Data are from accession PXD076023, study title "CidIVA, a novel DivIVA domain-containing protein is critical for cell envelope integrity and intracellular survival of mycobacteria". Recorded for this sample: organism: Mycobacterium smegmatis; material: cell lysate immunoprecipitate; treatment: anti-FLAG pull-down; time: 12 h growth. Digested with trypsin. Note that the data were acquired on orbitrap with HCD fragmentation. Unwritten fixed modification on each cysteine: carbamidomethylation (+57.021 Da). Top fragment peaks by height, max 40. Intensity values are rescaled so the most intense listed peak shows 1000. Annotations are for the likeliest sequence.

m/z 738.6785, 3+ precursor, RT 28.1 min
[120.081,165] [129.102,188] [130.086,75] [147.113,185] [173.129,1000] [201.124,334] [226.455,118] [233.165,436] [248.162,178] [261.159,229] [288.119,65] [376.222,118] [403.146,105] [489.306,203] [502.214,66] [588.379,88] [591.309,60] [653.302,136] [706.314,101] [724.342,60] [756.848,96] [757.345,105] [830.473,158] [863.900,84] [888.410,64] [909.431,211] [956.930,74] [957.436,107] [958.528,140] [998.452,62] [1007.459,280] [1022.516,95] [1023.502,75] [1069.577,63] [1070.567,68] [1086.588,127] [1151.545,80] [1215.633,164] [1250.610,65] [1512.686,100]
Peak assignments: 147.113 is y1 +K, 724.342 is y6, 909.431 is y9 +GGA, 1022.516 is y10 +L, 1151.545 is y11 +E, 706.314 is y13^2 +ME, 1512.686 is y14 +T, 756.848 is y14^2, 863.900 is y16^2 +DV, 956.930 is y18^2 +GE, 1007.459 is y19^2 +T, 201.124 is b2 +TV, 129.102 is y1-H2O, 130.086 is y1-NH3, 998.452 is y19-H2O^2, 173.129 is a2, 288.119 is internal-TGE, 403.146 is internal-TGED, 757.345 is y14^2 iso1, 957.436 is y18^2 iso1
Putative peptide: TVTGEDVTMEELGGAHTHMAK [99%]
Modifications: none
Monoisotopic mass: 2213.0093 Da
Precursor error: +2.0 ppm
Explained intensity: 56%
Bonds covered: 10 of 20
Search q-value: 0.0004
Order not fixed by the main ion series: T1-V2, G4-E5, D6-V7, M9-E10, G13-A15, H16-A20
Probably mixed in: FLEQQNQVLQTK (2+), giving 248.162 is y2, 261.159 is b2, 830.473 is y7, 958.528 is y8, 1086.588 is y9, 1215.633 is y10